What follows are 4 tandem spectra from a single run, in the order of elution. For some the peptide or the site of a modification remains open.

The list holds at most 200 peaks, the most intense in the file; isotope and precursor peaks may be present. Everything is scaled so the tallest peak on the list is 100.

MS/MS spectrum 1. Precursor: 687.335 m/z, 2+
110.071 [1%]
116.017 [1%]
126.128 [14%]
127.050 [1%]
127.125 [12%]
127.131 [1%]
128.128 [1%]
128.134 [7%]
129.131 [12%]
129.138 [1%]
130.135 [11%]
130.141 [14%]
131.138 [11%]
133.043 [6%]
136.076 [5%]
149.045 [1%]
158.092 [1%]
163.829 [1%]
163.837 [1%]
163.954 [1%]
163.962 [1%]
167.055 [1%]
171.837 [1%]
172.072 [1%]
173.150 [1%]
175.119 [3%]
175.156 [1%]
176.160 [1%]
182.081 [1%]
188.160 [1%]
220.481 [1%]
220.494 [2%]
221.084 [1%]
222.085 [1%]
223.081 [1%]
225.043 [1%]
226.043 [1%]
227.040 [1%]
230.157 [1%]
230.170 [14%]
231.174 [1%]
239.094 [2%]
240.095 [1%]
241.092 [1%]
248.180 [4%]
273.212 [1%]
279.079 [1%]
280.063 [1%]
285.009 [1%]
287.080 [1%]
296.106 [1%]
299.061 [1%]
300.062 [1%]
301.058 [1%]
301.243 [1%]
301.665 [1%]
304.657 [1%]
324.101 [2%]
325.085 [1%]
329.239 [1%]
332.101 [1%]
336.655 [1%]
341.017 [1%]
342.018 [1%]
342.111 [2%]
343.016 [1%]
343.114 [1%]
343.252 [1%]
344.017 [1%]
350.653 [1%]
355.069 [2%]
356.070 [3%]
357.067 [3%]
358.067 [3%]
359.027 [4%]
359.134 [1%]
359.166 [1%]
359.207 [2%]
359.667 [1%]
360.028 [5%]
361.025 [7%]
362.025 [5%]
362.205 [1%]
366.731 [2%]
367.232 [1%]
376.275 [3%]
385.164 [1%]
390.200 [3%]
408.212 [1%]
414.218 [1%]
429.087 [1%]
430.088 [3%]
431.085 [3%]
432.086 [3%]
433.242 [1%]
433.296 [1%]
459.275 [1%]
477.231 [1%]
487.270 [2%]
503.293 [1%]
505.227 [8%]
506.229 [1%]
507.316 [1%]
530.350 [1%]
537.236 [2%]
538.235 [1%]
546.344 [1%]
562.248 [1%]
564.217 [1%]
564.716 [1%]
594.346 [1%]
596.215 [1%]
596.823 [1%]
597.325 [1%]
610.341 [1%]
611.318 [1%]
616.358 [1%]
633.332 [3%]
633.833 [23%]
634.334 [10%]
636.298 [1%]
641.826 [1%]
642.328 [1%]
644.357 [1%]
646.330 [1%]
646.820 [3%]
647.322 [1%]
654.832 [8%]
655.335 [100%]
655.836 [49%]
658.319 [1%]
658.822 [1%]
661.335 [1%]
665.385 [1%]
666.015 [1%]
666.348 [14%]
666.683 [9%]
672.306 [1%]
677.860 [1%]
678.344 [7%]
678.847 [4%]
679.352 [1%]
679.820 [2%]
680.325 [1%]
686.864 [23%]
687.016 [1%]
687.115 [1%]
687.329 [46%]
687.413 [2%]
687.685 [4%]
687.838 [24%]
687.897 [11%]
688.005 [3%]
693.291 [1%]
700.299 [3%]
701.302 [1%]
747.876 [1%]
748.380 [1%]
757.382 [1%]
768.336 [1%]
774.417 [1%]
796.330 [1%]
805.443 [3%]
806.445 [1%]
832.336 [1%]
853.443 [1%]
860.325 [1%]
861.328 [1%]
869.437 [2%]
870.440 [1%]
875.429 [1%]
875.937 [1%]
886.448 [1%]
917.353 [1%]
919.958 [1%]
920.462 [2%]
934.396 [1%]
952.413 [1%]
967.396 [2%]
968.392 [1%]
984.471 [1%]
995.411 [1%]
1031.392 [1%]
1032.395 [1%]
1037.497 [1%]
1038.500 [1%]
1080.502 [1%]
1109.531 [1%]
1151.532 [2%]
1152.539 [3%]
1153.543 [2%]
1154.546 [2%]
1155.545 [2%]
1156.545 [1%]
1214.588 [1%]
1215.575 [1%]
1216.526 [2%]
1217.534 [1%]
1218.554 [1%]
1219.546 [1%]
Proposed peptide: (+229.16)-C(+57.02)DGM(+15.99)ASMK(+229.16)
ID confidence: 0.85
Other possibilities: n/a
Fragment annotation:
126.13 reporter
127.13 reporter
127.13 reporter
128.13 reporter
128.13 reporter
129.13 reporter
129.14 reporter
130.14 reporter
130.14 reporter
131.14 reporter
133.04 imm(C(cam))
230.17 intact tag
231.17 intact tag 13C
362.21 a1
376.28 y1
390.20 b1
477.23 a2
505.23 b2
506.23 b2 13C
507.32 y2
562.25 b3
594.35 y3
655.34 parent-CH4SO++
655.84 parent-CH4SO++ 13C
665.39 y4
687.33 parent++
805.44 y6-CH4SO
806.45 y6-CH4SO 13C
869.44 y6
870.44 y6 13C
934.40 b7-CH4SO
984.47 y7

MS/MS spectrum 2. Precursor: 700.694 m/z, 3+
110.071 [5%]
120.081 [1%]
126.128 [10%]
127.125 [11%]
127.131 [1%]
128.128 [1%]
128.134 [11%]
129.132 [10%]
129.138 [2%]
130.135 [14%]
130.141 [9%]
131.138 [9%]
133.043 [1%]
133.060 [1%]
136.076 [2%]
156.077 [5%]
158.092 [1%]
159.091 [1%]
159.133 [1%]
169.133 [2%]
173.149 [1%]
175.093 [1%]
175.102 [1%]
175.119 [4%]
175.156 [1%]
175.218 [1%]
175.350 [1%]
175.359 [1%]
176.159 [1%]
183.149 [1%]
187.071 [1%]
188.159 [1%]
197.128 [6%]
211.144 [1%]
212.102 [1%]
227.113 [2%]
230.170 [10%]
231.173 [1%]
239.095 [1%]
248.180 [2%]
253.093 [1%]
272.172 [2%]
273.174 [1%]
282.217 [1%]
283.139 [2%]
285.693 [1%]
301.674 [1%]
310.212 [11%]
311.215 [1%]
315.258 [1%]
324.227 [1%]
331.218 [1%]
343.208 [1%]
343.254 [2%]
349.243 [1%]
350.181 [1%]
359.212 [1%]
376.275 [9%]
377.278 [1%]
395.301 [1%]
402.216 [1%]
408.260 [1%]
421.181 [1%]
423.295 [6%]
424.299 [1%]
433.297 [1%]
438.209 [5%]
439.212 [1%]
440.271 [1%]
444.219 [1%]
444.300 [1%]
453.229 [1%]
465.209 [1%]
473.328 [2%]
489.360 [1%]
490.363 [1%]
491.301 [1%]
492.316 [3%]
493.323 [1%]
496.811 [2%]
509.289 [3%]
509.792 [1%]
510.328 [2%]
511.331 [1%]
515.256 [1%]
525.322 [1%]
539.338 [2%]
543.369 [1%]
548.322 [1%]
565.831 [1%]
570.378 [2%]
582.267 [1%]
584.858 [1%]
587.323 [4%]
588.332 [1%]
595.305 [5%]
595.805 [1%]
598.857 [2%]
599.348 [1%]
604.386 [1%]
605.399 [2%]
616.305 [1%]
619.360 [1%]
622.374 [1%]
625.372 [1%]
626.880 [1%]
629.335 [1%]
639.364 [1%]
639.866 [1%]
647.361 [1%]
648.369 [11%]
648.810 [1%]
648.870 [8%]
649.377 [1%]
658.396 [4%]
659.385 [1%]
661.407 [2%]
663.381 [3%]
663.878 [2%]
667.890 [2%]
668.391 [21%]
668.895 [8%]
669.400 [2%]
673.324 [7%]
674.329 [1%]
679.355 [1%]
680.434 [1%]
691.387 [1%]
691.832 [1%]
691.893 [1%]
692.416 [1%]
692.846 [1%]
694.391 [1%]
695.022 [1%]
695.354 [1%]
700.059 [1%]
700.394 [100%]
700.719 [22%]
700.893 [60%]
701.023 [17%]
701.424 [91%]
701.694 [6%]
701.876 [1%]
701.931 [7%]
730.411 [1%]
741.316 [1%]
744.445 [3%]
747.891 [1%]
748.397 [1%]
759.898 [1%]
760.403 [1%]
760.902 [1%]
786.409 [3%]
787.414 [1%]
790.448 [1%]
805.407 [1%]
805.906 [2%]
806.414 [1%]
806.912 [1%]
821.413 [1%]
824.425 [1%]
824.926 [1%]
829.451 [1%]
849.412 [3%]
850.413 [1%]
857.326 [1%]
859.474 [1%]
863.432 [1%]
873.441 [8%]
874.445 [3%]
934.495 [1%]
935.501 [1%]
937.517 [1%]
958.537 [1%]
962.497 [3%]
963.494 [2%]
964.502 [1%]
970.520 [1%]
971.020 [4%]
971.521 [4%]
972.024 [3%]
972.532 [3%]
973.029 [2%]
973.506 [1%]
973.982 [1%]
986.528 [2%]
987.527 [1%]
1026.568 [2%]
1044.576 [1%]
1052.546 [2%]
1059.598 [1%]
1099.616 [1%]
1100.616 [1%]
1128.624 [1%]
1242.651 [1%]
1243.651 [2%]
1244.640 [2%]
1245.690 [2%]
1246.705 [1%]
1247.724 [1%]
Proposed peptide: (+229.16)-K(+229.16)GGNSDLLC(+57.02)DEFMR
ID confidence: 0.45
Other possibilities: n/a
Fragment annotation:
120.08 imm(F)
126.13 reporter
127.13 reporter
127.13 reporter
128.13 reporter
128.13 reporter
129.13 reporter
129.14 reporter
130.14 reporter
130.14 reporter
131.14 reporter
133.04 imm(C(cam))
158.09 y1-NH3
175.12 y1
230.17 intact tag
231.17 intact tag 13C
408.26 b4++
453.23 y3
509.29 b6++
509.79 b6++ 13C
565.83 b7++
582.27 y4
622.37 b8++
695.02 parent-NH3+++
695.35 parent-NH3+++ 13C
759.90 b10++
760.40 b10++ 13C
760.90 b10++ 13C2
824.43 b11++
824.93 b11++ 13C
857.33 y6

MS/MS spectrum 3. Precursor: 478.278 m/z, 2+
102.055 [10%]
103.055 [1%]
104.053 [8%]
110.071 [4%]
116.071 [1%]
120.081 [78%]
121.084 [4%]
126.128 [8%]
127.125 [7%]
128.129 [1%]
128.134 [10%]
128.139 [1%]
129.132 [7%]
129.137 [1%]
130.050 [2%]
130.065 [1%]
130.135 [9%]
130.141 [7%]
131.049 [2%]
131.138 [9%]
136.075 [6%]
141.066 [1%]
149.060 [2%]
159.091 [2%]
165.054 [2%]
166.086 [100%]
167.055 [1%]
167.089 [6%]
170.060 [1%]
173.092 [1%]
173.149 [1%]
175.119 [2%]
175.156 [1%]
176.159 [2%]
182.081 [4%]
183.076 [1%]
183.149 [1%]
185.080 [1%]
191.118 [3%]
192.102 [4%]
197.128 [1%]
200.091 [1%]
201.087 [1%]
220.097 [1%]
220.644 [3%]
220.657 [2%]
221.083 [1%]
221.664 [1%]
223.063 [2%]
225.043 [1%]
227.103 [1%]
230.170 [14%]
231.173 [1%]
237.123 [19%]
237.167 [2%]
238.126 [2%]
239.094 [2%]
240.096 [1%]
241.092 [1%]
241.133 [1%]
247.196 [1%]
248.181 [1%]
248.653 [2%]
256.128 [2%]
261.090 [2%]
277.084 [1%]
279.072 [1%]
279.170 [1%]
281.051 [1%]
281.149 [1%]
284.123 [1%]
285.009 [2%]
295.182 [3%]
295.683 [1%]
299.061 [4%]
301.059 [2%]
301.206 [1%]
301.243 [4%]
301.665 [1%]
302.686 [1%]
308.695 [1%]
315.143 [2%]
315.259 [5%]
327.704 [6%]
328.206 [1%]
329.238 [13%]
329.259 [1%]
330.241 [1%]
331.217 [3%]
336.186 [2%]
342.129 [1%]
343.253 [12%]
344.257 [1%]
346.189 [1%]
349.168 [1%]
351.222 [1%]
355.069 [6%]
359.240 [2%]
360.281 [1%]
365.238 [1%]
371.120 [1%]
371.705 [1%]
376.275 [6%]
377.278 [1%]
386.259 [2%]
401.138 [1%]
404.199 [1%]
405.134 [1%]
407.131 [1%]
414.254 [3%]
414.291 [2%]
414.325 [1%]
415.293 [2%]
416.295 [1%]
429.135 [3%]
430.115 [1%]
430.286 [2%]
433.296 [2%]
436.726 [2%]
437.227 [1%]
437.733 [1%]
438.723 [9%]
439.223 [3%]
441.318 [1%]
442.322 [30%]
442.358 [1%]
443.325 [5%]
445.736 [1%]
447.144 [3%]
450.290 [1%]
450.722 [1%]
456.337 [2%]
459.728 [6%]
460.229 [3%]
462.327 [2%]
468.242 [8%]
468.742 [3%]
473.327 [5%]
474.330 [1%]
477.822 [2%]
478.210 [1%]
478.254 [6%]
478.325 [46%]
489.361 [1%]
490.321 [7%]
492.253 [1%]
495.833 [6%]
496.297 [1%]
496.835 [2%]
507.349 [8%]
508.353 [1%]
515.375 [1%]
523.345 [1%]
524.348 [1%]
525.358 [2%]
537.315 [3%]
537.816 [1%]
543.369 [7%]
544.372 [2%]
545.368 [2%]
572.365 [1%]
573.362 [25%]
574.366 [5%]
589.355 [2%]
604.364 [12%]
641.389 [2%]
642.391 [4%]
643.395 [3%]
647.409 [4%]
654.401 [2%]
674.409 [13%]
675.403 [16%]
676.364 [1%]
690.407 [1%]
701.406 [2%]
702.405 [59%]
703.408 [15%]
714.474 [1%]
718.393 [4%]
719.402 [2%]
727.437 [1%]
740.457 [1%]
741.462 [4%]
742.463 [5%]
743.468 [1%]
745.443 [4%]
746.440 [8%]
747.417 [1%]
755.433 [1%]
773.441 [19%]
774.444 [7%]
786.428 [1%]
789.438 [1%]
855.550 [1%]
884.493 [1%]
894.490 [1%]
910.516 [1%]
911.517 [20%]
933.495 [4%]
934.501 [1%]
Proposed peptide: unknown

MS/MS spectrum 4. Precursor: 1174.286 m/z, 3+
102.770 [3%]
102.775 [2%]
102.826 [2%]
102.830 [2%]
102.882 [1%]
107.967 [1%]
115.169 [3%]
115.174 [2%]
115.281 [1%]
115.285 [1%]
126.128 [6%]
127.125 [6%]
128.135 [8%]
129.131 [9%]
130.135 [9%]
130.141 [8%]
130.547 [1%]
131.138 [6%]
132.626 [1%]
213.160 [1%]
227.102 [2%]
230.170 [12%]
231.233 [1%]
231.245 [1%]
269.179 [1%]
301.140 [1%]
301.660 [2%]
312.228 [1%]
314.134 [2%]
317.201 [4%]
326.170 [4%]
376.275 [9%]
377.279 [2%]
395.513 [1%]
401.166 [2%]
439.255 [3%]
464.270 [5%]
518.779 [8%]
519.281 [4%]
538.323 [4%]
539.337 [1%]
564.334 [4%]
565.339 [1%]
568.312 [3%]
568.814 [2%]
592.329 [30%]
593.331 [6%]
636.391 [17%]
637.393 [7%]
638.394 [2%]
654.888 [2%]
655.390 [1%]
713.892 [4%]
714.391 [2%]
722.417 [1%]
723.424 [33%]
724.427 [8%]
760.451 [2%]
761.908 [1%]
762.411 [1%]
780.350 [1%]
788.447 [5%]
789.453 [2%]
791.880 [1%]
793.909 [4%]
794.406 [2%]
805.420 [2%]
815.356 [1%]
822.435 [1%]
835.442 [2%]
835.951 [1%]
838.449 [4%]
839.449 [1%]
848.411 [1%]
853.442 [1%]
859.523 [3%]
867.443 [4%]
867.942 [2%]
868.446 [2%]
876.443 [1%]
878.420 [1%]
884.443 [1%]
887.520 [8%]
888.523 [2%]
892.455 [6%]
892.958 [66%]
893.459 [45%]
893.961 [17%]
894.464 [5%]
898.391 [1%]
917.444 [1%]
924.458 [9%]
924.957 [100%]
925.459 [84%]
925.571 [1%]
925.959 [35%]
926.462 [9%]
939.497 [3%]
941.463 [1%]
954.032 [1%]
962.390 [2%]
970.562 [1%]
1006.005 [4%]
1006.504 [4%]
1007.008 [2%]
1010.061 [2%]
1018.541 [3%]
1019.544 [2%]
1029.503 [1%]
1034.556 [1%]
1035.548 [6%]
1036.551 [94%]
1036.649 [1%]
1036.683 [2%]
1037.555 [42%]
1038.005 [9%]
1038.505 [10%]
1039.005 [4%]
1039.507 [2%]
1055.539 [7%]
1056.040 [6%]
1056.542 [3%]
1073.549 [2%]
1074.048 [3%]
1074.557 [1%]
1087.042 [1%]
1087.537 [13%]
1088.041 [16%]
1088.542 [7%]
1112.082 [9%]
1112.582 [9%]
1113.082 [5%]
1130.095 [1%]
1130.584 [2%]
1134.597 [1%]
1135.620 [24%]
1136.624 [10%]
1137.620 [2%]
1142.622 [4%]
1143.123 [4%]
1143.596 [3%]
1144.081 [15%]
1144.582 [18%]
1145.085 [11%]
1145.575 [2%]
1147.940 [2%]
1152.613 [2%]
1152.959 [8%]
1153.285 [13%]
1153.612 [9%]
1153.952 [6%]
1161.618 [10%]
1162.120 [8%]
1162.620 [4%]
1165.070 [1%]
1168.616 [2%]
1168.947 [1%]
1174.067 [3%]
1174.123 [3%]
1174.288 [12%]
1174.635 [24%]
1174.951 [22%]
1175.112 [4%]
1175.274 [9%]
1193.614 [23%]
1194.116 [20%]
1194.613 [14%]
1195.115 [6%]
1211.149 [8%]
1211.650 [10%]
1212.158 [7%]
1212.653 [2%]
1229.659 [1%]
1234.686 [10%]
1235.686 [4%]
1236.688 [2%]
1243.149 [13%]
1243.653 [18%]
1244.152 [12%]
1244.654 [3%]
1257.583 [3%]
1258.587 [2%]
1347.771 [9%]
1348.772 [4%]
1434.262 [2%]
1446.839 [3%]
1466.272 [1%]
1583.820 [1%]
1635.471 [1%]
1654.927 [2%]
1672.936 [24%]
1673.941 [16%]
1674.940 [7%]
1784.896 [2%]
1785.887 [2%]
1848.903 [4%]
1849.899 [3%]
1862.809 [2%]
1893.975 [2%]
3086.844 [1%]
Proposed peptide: no peptide assigned

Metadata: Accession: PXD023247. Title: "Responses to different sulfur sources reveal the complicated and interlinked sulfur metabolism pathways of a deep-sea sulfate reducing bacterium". The sample material stems from Oceanidesulfovibrio marinus. The sample: run type: fraction series; strain: CS1; material: cells. Protease used: trypsin. Recorded with HCD fragmentation (instrument: Q Exactive Plus).